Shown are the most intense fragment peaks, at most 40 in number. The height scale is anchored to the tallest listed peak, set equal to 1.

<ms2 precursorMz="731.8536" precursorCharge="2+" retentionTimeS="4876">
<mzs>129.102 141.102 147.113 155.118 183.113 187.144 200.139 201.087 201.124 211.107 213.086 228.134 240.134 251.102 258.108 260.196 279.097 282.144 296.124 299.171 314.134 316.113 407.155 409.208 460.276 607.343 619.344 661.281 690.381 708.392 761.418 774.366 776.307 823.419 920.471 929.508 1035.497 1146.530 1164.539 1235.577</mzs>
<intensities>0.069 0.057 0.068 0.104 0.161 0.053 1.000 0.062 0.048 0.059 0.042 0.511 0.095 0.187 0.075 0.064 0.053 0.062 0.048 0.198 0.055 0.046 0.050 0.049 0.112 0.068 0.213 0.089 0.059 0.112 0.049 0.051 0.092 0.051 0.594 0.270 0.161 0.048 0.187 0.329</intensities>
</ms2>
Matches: {"NLAEDPDTFAELK": 0.99}
Modifications: none
Molecular formula: C64H99N15O24
Intensity explained: 72%
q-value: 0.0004
Peptide ends: one end was not made by the enzyme
Fragment annotation: 129.10 is y1-H2O, 147.11 is y1, 200.14 is a2, 201.09 is AE internal, 211.11 is b2-NH3, 213.09 is DP internal, 228.13 is b2, 260.20 is y2, 282.14 is b3-NH3, 296.12 is PDT-H2O internal, 299.17 is b3, 314.13 is PDT internal, 316.11 is AED internal, 460.28 is y4, 607.34 is y5, 661.28 is PDTFAE internal, 690.38 is y6-H2O, 708.39 is y6, 823.42 is y7, 920.47 is y8, 1035.50 is y9, 1146.53 is y10-H2O, 1164.54 is y10, 1235.58 is y11

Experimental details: Organism: Marchantia polymorpha. The digesting enzyme was trypsin. How were the spectra acquired? On Orbitrap Exploris 480, using HCD.